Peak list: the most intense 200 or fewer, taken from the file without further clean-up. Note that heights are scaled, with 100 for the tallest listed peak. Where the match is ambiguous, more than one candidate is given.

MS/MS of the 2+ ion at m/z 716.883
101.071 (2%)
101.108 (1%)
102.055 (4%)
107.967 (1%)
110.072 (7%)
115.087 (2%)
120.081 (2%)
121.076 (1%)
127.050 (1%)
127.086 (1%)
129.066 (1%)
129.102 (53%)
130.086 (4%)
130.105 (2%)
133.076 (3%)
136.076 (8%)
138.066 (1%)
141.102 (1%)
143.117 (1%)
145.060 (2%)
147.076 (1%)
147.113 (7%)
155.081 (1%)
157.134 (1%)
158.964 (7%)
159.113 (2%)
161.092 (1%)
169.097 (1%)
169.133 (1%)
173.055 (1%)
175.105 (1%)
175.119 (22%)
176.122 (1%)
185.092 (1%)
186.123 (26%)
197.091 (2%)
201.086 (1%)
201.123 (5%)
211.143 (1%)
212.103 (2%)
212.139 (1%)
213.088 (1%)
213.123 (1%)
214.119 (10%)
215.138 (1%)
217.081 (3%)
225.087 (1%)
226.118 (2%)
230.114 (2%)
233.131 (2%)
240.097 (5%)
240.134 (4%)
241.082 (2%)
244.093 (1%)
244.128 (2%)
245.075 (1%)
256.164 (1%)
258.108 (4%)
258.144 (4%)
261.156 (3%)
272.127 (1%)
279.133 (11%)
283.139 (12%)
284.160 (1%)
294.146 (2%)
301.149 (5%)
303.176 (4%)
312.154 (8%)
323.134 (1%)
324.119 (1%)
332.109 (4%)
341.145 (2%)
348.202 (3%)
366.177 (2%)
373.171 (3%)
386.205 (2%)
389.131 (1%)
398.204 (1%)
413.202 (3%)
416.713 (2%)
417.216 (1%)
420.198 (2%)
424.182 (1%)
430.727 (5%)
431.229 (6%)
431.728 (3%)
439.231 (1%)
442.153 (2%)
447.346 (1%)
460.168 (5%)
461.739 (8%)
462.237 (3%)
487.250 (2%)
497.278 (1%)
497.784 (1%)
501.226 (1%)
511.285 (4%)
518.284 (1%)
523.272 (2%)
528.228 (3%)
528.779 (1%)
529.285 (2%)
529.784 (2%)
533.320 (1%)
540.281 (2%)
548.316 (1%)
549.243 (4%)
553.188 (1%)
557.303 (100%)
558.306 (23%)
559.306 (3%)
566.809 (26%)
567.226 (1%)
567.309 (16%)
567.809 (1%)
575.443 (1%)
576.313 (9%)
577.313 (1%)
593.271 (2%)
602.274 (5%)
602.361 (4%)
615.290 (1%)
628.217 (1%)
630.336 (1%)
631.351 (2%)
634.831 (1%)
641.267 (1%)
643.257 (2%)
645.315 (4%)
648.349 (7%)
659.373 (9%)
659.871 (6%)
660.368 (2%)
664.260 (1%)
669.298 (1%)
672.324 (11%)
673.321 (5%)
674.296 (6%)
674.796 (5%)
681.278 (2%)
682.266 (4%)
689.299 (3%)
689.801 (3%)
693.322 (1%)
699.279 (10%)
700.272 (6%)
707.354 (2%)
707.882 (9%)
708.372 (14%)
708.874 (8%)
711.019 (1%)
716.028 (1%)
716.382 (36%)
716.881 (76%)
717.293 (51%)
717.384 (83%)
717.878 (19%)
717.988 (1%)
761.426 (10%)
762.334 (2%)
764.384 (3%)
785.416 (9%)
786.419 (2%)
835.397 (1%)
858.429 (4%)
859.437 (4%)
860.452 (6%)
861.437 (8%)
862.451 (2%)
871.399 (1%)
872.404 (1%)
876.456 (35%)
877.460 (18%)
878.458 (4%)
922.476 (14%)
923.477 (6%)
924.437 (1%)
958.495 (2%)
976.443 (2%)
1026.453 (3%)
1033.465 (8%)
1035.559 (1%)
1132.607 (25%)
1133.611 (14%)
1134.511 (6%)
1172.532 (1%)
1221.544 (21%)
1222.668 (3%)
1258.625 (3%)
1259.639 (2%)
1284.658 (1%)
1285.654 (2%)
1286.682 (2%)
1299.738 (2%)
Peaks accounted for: {"101.108": "imm. K", "110.072": "imm. H", "127.086": "int. PG-28", "145.060": "a2", "155.081": "int. PG", "173.055": "b2", "175.119": "y1", "176.122": "y1 13C", "185.092": "int. DP-28", "186.123": "int. GK", "211.143": "int. PL", "213.088": "int. DP", "283.139": "b3-18", "301.149": "b3", "348.202": "int. PLH", "366.177": "int. HLD", "386.205": "y3-17", "398.204": "b4", "461.739": "y8^2", "462.237": "y8^2 13C", "487.250": "b9^2", "511.285": "b5", "518.284": "y9^2", "540.281": "y5-17", "557.303": "y5", "558.306": "y5 13C", "559.306": "y5 13C2", "566.809": "y10^2", "567.309": "y10^2 13C", "567.809": "y10^2 13C2", "576.313": "int. PLHLD", "577.313": "int. PLHLD 13C", "630.336": "b6-18", "648.349": "b6", "659.373": "y12^2", "659.871": "y12^2 13C", "660.368": "y12^2 13C2", "672.324": "y6", "707.882": "precursor-18^2", "708.372": "precursor-17^2", "708.874": "precursor-17^2 13C", "716.881": "precursor^2", "717.384": "precursor^2 13C", "761.426": "b7", "785.416": "y7", "786.419": "y7 13C", "858.429": "b8-18", "859.437": "b8-17", "876.456": "b8", "877.460": "b8 13C", "878.458": "b8 13C2", "922.476": "y8", "923.477": "y8 13C", "1035.559": "y9", "1132.607": "y10", "1133.611": "y10 13C", "1258.625": "b12", "1259.639": "b12 13C"}
Sequence: N(+0.98)GKPLHLDPGLDR 0.98
Modified residues: deamidation on N1; Theoretical neutral mass: 1431.7470 Da; Matched intensity: 56%; Cleavages seen: 10 of 12; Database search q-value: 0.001; Neutral mass: 1431.751 Da; Stretches of unproven order: G10-D12

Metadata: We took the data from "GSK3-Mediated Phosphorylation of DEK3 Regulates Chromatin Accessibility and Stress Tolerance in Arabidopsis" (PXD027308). Organism(s): Arabidopsis thaliana. Conditions of this sample: material: seedling nuclei; time: 10 days old; genotype: DEK3-GFP wild type; treatment: GFP immunoprecipitation; extract: anti-GFP pull-down of cross-linked nuclear extract. Protease for the digest: trypsin. The peptide ions were fragmented by HCD; the mass spectrometer was Q Exactive.